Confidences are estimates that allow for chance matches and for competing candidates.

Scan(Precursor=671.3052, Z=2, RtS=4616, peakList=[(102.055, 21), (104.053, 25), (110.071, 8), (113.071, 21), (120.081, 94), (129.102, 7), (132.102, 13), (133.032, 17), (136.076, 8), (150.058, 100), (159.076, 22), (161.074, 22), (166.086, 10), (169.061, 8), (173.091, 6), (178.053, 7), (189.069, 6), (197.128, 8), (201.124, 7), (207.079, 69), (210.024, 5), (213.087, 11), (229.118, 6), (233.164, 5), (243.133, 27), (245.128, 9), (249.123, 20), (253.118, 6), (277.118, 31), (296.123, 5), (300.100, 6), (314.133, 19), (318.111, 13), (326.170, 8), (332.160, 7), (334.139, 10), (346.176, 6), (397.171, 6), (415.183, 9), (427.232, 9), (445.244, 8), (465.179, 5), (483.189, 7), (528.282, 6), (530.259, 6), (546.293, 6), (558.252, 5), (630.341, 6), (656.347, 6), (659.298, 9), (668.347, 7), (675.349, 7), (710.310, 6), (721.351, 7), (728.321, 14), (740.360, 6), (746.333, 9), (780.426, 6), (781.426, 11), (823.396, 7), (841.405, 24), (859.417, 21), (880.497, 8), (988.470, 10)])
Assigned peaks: 150.058 -> y1+; 207.079 -> y2+; 483.189 -> y4+; 314.133 -> b3+; 415.183 -> b4+; 659.298 -> b6+; 746.333 -> b7+; 859.417 -> b8+; 189.069 -> y2-H2O+; 318.111 -> y3-H2O+; 465.179 -> y4-H2O+; 296.123 -> b3-H2O+; 397.171 -> b4-H2O+; 728.321 -> b7-H2O+; 841.405 -> b8-H2O+; 988.470 -> b9-H2O+; 201.124 -> internal-SL; 213.087 -> internal-PD; 245.128 -> internal-PF; 249.123 -> internal-FE-CO; 277.118 -> internal-FE; 332.160 -> internal-PFS; 334.139 -> internal-FEG; 346.176 -> internal-TPF; 445.244 -> internal-PFSL; 558.252 -> internal-PDTPF; 721.351 -> internal-PFSLFE; 102.055 -> E immonium; 104.053 -> M immonium; 120.081 -> F immonium
Top candidate: TPDTPFSLFEGM
How sure: 99%
Modifications: none; Chemical formula: C61H88N12O20S; Monoisotopic mass: 1340.5959 Da; Explained intensity: 65%; Bonds covered: 7 of 11; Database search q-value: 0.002

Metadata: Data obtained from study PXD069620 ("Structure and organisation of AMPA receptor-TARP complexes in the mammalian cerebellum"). The sample analysed here came from Sus scrofa domesticus. Conditions of this sample: material: cerebellar synaptosome AMPA receptor complexes; treatment: GluA4 nanobody (Nb74) pull-down. The proteins were cleaved with trypsin. Data were collected with HCD fragmentation on Q Exactive Plus.